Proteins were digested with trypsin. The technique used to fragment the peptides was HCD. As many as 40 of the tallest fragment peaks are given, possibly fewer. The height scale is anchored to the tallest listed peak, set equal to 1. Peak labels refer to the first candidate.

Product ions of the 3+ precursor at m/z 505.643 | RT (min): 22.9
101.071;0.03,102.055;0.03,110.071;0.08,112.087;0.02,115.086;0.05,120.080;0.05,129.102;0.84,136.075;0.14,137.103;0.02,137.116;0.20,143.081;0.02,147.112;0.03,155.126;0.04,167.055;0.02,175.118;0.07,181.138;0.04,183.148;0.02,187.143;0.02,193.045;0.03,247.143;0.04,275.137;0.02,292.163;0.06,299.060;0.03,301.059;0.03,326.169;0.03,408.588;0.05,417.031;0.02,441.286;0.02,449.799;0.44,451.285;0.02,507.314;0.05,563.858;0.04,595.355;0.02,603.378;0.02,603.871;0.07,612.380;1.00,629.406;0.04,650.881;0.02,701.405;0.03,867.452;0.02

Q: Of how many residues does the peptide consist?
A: Its length is 12 residues.

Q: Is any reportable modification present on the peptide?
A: None.

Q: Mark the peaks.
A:
175.118  y1
629.406  y5
449.799  y7++
507.314  y8++
563.858  y9++
612.380  y10++
408.588  y10+++
451.285  y11+++
292.163  b2
441.286  y7-NH3++
603.378  y10-H2O++
603.871  y10-NH3++
275.137  b2-NH3
326.169  internal PLD
595.355  internal PLDLR
112.087  immonium R-NH3
136.075  immonium Y

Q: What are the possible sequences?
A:
1. YKPLDLRPKKTR (confident)